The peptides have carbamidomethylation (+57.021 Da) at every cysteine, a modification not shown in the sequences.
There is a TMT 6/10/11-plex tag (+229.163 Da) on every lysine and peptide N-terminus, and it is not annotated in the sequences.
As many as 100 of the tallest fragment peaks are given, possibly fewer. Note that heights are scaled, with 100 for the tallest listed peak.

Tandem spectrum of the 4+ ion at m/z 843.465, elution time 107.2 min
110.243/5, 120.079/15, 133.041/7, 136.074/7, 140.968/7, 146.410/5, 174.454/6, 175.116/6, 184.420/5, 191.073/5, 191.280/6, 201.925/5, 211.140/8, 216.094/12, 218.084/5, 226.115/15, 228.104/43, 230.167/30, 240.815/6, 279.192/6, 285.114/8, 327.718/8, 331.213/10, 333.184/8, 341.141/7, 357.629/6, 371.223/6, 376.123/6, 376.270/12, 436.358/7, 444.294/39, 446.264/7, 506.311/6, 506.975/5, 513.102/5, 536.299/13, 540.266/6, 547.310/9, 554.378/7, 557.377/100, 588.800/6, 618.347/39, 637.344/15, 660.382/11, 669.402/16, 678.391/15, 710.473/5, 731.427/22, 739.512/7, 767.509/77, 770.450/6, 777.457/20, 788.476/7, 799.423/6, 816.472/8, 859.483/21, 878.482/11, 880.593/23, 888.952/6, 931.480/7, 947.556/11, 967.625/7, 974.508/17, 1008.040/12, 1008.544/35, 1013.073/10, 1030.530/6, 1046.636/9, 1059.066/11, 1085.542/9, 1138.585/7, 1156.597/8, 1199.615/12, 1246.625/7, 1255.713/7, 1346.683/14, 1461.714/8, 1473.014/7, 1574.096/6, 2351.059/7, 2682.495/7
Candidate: TIIPLISQCTPKVDFPQDQLATLTGR [secure]
Chemical formula: C145[13C]8H254N36[15N]2O44S | Calculated mass: 3369.8736 Da | From protein: Malate dehydrogenase, mitochondrial (Mdh2, P08249) | Organism: Mus musculus | Observed mass: 3369.831 Da | Stretches of unproven order: P4-L5, P11-V13, P16-Q17, T24-G25
Marked peaks: y1 = 175.116 | y3 = 333.184 | y4 = 446.264 | y5 = 547.310 | y6 = 618.347 | y7 = 731.427 | y8 = 859.483 | y9 = 974.508 | y11 = 1199.615 | y12 = 1346.683 | y13 = 1461.714 | y16(2+) = 1008.040 | y18(2+) = 1138.585 | b1 = 331.213 | b2 = 444.294 | b3 = 557.377 | b5 = 767.509 | b6 = 880.593 | b7 = 967.625 | b9 = 1255.713 | b14(2+) = 1013.073 | y10-17 = 1085.542 | a5 = 739.512 | int(IP) = 211.140 | int(SQ) = 216.094 | int(PQ) = 226.115 | int(PQD) = 341.141 | int(SQC) = 376.123 | int(PKV) = 554.378 | int(PKVD) = 669.402 | int(PKVDF) = 816.472 | immonium F = 120.079 | immonium C(cam) = 133.041 | cleaved tag = 230.167

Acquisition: The material is from Mus musculus. Experimental condition: run type: fraction series; material: striatum; mixed conditions: vehicle + L-dopa and sitagliptin + L-dopa; fraction: fraction 03. Protease: trypsin. The measurements used Orbitrap Exploris 240 as the mass spectrometer and HCD for fragmentation.